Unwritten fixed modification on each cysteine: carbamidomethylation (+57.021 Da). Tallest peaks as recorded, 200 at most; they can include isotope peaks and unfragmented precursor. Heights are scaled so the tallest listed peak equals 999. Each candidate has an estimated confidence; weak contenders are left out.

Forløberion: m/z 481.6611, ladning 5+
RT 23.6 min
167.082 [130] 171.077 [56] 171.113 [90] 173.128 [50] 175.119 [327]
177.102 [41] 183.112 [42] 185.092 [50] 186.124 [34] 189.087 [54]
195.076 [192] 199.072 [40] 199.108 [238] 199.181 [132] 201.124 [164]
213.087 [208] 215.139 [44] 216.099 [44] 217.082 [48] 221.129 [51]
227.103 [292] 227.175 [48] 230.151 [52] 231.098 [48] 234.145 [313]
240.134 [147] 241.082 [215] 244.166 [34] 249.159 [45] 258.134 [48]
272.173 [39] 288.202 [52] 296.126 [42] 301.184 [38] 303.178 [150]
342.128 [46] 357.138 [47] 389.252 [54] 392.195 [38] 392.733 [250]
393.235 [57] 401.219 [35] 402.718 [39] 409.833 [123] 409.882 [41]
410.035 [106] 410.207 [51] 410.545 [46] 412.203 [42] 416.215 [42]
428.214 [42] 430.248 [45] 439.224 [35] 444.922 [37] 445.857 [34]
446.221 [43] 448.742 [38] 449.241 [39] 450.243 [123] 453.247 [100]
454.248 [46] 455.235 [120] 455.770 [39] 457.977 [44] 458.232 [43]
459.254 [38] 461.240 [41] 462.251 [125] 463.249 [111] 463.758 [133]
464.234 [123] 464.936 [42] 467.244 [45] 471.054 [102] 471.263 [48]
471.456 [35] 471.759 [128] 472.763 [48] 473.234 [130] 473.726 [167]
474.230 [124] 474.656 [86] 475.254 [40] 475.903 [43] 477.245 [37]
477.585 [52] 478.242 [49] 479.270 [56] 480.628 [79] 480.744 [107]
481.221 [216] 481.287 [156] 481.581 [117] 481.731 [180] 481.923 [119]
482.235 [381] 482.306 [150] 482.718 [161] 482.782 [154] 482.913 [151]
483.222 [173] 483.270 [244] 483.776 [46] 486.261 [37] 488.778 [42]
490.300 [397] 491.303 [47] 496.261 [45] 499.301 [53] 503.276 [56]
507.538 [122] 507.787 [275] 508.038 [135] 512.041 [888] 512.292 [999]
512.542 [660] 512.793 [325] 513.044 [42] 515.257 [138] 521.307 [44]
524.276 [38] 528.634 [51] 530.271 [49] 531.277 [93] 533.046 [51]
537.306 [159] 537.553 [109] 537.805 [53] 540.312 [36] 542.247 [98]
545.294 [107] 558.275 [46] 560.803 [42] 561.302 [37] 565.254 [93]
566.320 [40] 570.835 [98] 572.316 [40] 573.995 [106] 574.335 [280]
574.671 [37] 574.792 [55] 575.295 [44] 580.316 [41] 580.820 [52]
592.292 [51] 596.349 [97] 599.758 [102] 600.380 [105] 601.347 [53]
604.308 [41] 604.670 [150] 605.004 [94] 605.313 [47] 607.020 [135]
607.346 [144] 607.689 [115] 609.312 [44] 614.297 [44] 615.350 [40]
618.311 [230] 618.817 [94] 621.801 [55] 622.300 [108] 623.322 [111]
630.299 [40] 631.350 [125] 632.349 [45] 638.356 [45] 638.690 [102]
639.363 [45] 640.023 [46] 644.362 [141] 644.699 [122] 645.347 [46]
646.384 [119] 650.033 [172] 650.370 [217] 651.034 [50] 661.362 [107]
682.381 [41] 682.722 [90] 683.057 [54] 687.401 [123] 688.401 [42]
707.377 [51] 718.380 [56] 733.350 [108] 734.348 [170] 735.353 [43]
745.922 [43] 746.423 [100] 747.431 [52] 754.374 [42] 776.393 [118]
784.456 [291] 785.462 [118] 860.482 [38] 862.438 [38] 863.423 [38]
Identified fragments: a2 at 231.098 | y2 at 234.145 | b2-18 at 241.082 | b3-18 at 342.128 | y7(2+) at 392.733 | y7(2+) isotope at 393.235 | y18(5+) at 409.833 | y18(5+) isotope at 410.035 | int VNHV at 450.243 | b12(3+) at 455.235 | y4 at 462.251 | int KVNH at 479.270 | y9-18(2+) at 512.292 | y9-18(2+) isotope at 512.793 | y14(3+) at 540.312 | y10(2+) at 570.835 | y15(3+) at 573.995 | y16(3+) at 607.020 | y11(2+) at 639.363 | y17(3+) at 650.033 | y17(3+) isotope at 650.370 | y18(3+) at 682.381 | y6 at 687.401 | y6 isotope at 688.401 | y13(2+) at 745.922 | y7 at 784.456 | y7 isotope at 785.462 | y15(2+) at 860.482
What it could be:
1) EETPEVTKVNHVEKPPKVESK [0.90]
Calculated mass: 2403.2646 Da; Precursor mass error: +1.9 ppm; Intensity explained: 21%; Bonds covered: 13 of 20; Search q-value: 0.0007; Protein: Microtubule-associated protein 1B (MAP1B, P46821); Protein's organism: Homo sapiens; Stretches of unproven order: E1-T3, V9-N10, E13-K14, P16-K17, V18-E19, S20-K21

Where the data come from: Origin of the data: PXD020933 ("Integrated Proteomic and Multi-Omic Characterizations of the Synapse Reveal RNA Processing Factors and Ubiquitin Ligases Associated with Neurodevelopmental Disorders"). Species in the dataset: Homo sapiens and Mus musculus. The study maps the composition of the excitatory synapse by proteomics of postsynaptic density (PSD) preparations from human iPSC-derived induced neurons and third-trimester fetal human cortex. It also maps the interactors of the neurodevelopmental disorder proteins CUL3 and DDX3X by immunoprecipitation from adult mouse cortex, with IgG as control. Conditions of this sample: strain: hiPSC-derived induced neurons; material: induced neurons; time: 3 weeks; extract: postsynaptic density fraction. Digestion protease: trypsin. Instrument: Q Exactive (fragmentation by HCD).